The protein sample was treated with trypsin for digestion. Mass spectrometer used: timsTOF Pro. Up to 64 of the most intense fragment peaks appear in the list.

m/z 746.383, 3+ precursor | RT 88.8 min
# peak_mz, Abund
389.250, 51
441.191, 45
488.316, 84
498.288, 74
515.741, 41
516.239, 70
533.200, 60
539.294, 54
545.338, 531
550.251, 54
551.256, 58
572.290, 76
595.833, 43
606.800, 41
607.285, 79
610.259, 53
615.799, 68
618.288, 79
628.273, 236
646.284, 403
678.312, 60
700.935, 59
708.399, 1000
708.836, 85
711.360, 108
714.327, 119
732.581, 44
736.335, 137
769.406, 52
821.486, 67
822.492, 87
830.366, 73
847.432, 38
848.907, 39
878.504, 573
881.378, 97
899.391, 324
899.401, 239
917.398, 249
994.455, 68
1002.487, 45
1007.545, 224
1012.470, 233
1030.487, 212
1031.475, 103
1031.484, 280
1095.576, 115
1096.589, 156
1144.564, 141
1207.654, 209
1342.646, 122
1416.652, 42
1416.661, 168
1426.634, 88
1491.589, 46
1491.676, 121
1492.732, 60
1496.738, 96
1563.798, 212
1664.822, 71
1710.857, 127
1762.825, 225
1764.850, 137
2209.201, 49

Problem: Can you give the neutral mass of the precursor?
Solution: 2236.127 Da = 3 × (m/z − 1.00728).

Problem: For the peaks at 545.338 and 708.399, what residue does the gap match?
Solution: That is a gap of 163.061, so it matches tyrosine (Y) (residue mass 163.063).

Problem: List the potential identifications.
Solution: {"TPC[+57.0215]SSLPSSIISEGLYGVTLR": "firm"}

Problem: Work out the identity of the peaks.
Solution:
- y3, 389.250
- y4, 488.316
- y5, 545.338
- y6, 708.399
- y7, 821.486
- y8, 878.504
- y9, 1007.545
- y11, 1207.654
- b5, 533.200
- b6, 646.284
- b8, 830.366
- b9, 917.398
- b10, 1030.487
- b14, 1416.661
- b6-H2O, 628.273
- b9-H2O, 899.391
- b10-H2O, 1012.470
- a6, 618.288
- a10, 1002.487
- PSSII internal, 498.288

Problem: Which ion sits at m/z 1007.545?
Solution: m/z 1007.545 = y9; the last 9 residues (EGLYGVTLR), charge 1+.

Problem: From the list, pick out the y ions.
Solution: y3, y4, y5, y6, y7, y8, y9 and y11.